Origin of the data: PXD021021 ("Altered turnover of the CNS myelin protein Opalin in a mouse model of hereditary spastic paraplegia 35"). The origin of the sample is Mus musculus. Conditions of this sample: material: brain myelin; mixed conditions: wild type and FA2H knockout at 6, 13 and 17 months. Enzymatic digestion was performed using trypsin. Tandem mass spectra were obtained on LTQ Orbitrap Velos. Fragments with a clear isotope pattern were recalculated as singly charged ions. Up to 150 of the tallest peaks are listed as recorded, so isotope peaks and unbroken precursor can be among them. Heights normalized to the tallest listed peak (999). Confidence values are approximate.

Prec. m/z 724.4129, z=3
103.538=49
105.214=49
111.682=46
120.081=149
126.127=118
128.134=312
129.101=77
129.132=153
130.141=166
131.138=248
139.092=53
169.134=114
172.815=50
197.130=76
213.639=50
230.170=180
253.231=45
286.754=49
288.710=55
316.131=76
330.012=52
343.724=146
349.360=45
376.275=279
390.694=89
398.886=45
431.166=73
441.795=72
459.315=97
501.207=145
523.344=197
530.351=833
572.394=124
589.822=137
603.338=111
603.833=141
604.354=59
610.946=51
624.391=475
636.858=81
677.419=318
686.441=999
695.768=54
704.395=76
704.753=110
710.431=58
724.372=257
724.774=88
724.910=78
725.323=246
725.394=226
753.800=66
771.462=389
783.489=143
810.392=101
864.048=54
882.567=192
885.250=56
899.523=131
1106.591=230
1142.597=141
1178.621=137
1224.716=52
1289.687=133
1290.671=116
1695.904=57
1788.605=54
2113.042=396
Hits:
  K(tmt)TLNPVFNEQFTFK(tmt), 0.98
PTMs: a TMT 6/10/11-plex tag on K1 and a TMT 6/10/11-plex tag on K14
Molecular formula: C97[13C]8H161N21[15N]2O26
Theoretical neutral mass: 2170.2192 Da
Error: -1.1 ppm
Cleavages seen: 11 of 13
Protein: Synaptotagmin-1 (Syt1, P46096)
Location: 200-213
Neutral mass: 2170.217 Da
Order not shown by the fragments: K1-T2, N8-E9
What each peak is:
  686.44 b(4)
  624.39 y(3)
  771.46 y(4)
  128.13 reporter
  376.28 y(1)
  131.14 reporter
  523.34 y(2)
  882.57 b(6)
  230.17 tag ion
  130.14 reporter
  129.13 reporter
  120.08 F immonium
  343.72 b(4)^2
  783.49 b(5)
  1142.60 y(7)
  1289.69 y(8)
  899.52 y(5)
  572.39 b(3)
  126.13 reporter
  169.13 internal PV-CO
  459.32 b(2)
  636.86 b(9)^2
  197.13 internal PV
  1695.90 y(12)-NH3